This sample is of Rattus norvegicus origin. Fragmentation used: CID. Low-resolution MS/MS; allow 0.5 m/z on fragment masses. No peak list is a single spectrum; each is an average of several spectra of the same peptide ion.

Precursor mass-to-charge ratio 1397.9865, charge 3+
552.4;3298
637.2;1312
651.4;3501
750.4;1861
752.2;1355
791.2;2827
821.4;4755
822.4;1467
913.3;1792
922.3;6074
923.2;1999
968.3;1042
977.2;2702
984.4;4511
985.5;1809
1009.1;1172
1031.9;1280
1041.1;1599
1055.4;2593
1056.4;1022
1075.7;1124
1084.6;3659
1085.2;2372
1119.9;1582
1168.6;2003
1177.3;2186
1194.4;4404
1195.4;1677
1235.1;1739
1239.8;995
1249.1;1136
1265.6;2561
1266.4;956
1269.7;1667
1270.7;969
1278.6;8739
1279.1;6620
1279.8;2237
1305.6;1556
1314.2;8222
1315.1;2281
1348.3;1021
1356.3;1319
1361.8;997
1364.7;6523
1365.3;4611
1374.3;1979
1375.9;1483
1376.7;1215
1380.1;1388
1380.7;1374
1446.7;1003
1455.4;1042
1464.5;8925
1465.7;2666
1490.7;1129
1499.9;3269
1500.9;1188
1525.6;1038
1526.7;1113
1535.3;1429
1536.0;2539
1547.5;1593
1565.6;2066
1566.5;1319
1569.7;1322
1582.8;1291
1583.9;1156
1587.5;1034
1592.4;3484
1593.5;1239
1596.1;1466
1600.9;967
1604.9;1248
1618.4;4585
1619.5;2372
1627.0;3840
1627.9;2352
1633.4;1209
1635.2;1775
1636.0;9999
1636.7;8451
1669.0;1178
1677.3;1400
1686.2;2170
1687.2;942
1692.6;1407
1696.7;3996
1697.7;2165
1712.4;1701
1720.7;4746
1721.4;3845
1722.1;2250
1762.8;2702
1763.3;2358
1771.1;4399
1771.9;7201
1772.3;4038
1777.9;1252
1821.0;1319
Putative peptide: Q[-17.0265]LQQAVTGISNAAQATASDDASQQQGGGGGGGELAYALNNFDK
Match confidence: 99%
Runners-up: none
Modifications: cyclisation to pyroglutamate on Q1
Chemical formula: C174H271N53O68
Calculated monoisotopic mass: 4190.9377 Da
Intensity explained: 56%
Residues the ladder does not order: Q1-A5, G8-I9, Q14-A15, G29-E33, N39-K43
Assigned peaks:
1636.0 → y34(2+)
1464.5 → y30(2+) or b15
1278.6 → y26(2+)
1636.7 → b17
1314.2 → y27(2+)
1364.7 → y28(2+)
922.3 → b9
821.4 → y7
1720.7 → y36(2+)
984.4 → y8
1194.4 → b12
1771.1 → y37(2+)
1696.7 → y18
1084.6 → y22(2+)
651.4 → b6
1592.4 → y33(2+)
552.4 → b5
1499.9 → y31(2+)
1055.4 → y9
1265.6 → b13
1722.1 → b37(2+)
1686.2 → b36(2+)
1697.7 → y18 13C
1565.6 → b16 or y16-NH3
1168.6 → y10
923.2 → b9 13C
750.4 → y6
985.5 → y8 13C
1235.1 → y25(2+)
1195.4 → b12 13C
1041.1 → y21(2+)
1119.9 → y23(2+)
822.4 → y7 13C
1535.3 → y32(2+)
1677.3 → b36-H2O(2+)
752.2 → b7
1821.0 → y38(2+)
637.2 → y5
1582.8 → y16
1604.9 → b35(2+)
1583.9 → y16 13C
1525.6 → y15
1446.7 → b15-H2O
1266.4 → b13 13C